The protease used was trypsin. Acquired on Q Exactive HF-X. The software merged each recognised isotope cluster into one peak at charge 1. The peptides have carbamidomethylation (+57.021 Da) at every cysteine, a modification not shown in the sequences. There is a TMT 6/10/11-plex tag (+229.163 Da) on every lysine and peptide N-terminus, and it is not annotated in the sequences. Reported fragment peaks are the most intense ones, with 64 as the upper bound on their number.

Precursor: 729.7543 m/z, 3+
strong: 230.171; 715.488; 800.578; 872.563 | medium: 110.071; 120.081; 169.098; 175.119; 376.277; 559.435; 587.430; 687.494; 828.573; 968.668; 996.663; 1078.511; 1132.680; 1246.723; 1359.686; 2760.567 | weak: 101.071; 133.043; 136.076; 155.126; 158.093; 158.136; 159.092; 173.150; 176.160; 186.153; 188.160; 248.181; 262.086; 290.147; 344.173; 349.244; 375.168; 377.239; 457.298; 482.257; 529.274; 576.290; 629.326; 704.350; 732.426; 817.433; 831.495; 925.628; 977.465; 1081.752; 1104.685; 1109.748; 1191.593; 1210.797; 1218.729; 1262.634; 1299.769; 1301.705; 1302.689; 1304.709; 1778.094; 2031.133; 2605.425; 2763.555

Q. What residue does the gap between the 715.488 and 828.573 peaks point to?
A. They sit 113.085 apart, and that matches leucine or isoleucine (L/I) (residue mass 113.084).

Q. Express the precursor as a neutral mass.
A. By the relation M = (m/z − 1.00728) × 3, M is 2186.241 Da.

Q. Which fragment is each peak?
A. {"y_1+": 175.119, "y_4+": 576.290, "y_5+": 704.350, "y_6+": 817.433, "y_7+": 977.465, "y_8+": 1078.511, "y_9+": 1191.593, "y_10+": 1262.634, "y_11+": 1359.686, "b_1+": 587.430, "b_2+": 715.488, "b_3+": 828.573, "b_4+": 925.628, "b_5+": 996.663, "b_6+": 1109.748, "b_7+": 1210.797, "y_1-NH3+": 158.093, "y_2-NH3+": 344.173, "b_2-H2O++": 349.244, "a_1+": 559.435, "a_2+": 687.494, "a_3+": 800.578, "a_5+": 968.668, "a_6+": 1081.752, "int(PA)": 169.098, "int(TC)": 262.086, "int(ITC)": 375.168, "imm(Q)": 101.071, "imm(C(cam))": 133.043, "imm(W)": 159.092, "whole tag": 230.171}

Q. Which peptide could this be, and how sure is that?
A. KQIPAITCIQSQWR
Conf.: firm

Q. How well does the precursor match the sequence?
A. m/z (calc) = 729.7539; error = +0.5 ppm.

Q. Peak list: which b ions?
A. b1, b2, b3, b4, b5, b6 and b7.

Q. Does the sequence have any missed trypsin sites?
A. It contains 1, located after K1.

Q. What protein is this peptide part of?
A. Ras GTPase-activating-like protein IQGAP1 (IQGAP1, P46940), residues 774 to 787.